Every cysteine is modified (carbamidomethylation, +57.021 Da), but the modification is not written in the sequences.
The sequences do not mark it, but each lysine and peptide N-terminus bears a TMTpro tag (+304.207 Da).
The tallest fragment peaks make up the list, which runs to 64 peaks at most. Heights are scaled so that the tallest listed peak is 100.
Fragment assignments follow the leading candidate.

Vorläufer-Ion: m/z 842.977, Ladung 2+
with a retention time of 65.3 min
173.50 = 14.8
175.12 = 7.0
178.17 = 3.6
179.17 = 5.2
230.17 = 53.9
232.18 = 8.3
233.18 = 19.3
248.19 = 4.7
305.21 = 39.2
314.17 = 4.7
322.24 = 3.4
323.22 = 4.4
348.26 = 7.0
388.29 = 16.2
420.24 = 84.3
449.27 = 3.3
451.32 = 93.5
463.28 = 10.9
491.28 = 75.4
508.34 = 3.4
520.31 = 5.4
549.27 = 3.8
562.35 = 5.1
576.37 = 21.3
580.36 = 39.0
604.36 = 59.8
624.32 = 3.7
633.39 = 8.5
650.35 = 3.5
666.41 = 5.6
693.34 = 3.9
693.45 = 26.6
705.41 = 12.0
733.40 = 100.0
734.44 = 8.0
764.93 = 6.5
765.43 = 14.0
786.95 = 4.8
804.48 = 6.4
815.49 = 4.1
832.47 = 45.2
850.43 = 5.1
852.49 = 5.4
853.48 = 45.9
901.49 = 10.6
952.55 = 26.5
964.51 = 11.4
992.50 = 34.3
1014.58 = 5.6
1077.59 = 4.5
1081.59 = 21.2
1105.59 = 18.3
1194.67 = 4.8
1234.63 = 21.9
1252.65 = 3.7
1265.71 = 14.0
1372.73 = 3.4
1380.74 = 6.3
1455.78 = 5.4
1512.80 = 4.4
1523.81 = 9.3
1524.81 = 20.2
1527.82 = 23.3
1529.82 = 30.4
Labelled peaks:
* 451.32 = y1 +K
* 580.36 = y2 +E
* 693.45 = y3 +L
* 853.48 = y4 +C
* 952.55 = y5 +V
* 1081.59 = y6 +E
* 1194.67 = y7 +I
* 1265.71 = y8 +A
* 420.24 = b1 +D
* 491.28 = b2 +A
* 604.36 = b3 +I
* 733.40 = b4 +E
* 832.47 = b5 +V
* 992.50 = b6 +C
* 1105.59 = b7 +L
* 1234.63 = b8 +E
* 562.35 = y2-H2O
* 463.28 = a2
* 576.37 = a3
* 705.41 = a4
* 804.48 = a5
* 964.51 = a6
* 1077.59 = a7
* 314.17 = int. AIE
* 305.21 = tag ion
Match: DAIEVCLEK (prob. 99%)
Share of listed intensity explained: 70% | Observed mass: 1683.939 Da | Order not shown by the fragments: none

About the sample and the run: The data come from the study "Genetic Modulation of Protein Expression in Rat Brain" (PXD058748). Organism(s): Rattus norvegicus. The sample: material: whole brain. The enzyme used for digestion was trypsin. Run on Orbitrap Fusion, fragmented with HCD.